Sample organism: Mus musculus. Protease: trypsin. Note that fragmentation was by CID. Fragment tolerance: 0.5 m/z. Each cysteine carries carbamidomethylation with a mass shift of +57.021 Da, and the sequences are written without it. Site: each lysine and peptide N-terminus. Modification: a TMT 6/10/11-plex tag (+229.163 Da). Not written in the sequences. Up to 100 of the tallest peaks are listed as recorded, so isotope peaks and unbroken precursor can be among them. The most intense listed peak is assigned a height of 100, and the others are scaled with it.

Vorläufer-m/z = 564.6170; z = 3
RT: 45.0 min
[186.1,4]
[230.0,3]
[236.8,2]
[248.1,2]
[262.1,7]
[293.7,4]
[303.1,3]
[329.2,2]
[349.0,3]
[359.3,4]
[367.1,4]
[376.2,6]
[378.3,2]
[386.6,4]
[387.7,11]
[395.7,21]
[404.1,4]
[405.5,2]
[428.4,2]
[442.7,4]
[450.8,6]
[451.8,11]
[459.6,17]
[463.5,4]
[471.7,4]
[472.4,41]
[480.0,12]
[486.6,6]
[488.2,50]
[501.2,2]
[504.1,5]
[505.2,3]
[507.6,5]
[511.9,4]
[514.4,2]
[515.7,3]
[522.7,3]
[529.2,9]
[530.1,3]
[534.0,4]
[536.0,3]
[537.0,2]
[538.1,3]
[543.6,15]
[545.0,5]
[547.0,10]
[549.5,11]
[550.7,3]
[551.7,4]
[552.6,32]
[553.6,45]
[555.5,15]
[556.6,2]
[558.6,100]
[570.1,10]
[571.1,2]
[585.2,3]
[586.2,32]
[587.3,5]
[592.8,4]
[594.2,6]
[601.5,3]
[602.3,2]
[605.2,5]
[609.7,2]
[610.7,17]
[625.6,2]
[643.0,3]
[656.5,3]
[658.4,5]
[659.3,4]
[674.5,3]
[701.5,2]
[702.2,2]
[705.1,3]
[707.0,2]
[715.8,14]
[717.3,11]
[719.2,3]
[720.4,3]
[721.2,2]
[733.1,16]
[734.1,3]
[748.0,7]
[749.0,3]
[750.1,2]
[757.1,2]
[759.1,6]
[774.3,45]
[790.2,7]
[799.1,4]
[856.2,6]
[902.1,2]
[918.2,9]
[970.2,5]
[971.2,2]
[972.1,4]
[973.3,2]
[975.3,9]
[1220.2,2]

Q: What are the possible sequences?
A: AGPDYGQGMNPISR [confident]

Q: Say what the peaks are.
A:
y2	262.1
y7^2	387.7
b6^2	395.7
y8^2	451.8
b7^2	459.6
y4	472.4
y9^2	480.0
b8^2	488.2
b9^2	553.6
prec-H2O^3	558.6
b4	570.1
b4 M+1	571.1
y5	586.2
y5 M+1	587.3
b12^2	715.8
y6	717.3
b5	733.1
b5 M+1	734.1
y7	774.3
b6	790.2
b7	918.2
b8	975.3

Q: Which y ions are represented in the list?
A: y2, y4, y5, y6, y7, y8 and y9.

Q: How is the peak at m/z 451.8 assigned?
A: The peak at m/z 451.8 is the ion y8^2, which here means the last 8 residues (QGMNPISR), charge 2+.

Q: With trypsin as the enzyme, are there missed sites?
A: No, none.